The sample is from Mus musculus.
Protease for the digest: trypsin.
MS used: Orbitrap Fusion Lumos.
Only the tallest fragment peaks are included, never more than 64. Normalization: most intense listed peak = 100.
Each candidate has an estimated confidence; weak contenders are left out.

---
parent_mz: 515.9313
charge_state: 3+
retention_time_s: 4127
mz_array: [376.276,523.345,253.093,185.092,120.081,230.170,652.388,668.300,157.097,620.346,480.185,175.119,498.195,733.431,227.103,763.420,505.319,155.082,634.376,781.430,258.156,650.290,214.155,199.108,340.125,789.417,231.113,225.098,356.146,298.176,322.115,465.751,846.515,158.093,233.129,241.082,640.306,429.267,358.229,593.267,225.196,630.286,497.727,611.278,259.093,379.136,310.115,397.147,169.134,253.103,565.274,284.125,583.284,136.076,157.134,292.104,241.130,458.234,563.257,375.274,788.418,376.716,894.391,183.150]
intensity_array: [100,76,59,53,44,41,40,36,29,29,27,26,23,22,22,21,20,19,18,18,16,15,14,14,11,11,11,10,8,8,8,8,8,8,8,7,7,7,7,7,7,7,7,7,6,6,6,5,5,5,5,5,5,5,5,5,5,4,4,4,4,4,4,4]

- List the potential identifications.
  1. DHSGTLGPEEFK(+229.16), probability 99%

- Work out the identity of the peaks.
  376.276 y1 +K(+229.16); 523.345 y2 +F; 652.388 y3 +E; 781.430 y4 +E; 253.093 b2 +DH; 340.125 b3 +S; 397.147 b4 +G; 498.195 b5 +T; 611.278 b6 +L; 668.300 b7 +G; 894.391 b9 +PE; 634.376 y3-18; 763.420 y4-18; 322.115 b3-18; 379.136 b4-18; 480.185 b5-18; 593.267 b6-18; 650.290 b7-18; 225.098 a2; 583.284 a6; 640.306 a7; 155.082 internal GP; 199.108 internal PE-28; 227.103 internal PE; 241.082 internal EE-18; 259.093 internal EE; 284.125 internal GPE; 356.146 internal PEE; 120.081 F immonium; 230.170 whole tag

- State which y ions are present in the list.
  y1, y2, y3 and y4.

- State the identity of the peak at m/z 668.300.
  Assignment for m/z 668.300: b7, i.e. the first 7 residues (DHSGTLG), charge 1+.

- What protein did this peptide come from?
  Alpha-actinin-1 (Actn1, Q7TPR4), residues 761 to 772.

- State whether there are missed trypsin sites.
  None present.